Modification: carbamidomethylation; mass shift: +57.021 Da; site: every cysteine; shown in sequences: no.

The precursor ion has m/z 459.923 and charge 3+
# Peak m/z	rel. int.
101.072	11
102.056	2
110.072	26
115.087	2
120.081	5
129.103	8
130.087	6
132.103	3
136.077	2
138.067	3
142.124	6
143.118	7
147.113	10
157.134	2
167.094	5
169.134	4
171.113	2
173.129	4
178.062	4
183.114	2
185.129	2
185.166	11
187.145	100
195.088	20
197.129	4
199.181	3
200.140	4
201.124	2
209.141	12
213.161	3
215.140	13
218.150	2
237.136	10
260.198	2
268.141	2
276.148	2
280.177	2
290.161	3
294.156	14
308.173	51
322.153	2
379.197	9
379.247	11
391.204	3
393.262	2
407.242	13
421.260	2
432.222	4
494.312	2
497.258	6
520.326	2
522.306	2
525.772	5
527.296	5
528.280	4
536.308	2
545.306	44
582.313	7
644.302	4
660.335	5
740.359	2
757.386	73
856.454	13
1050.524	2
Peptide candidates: {"TLIGHVPDQREI": "99%"}
Mods: none; Theoretical neutral mass: 1376.7412 Da; Cleavages seen: 8 of 11; Protein's organism: Homo sapiens; Neutral mass: 1376.747 Da
Labelled peaks:
ion	m/z
a2	187.145
y6	757.386
IGH internal	308.173
y4	545.306
Imm-H	110.072
GH internal	195.088
GHV internal	294.156
IGHV internal	407.242
y7	856.454
b2	215.140
HV-CO internal	209.141
Imm-Q	101.072
HV internal	237.136
y6++	379.197
IG-CO internal	143.118
y10++	582.313
y8++	497.258
GH-CO internal	167.094
y9++	525.772
y4-H2O	527.296
y5	660.335
y4-NH3	528.280
b2-H2O	197.129
y1	132.103
a5	494.312
y6-NH3	740.359
b5	522.306
LIGH internal	421.260
IG internal	171.113
Imm-E	102.056
y5-NH3++	322.153

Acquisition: The sample derives from Homo sapiens. Experimental condition: method: Q Exactive, LC-MS/MS. The fragments were produced by HCD.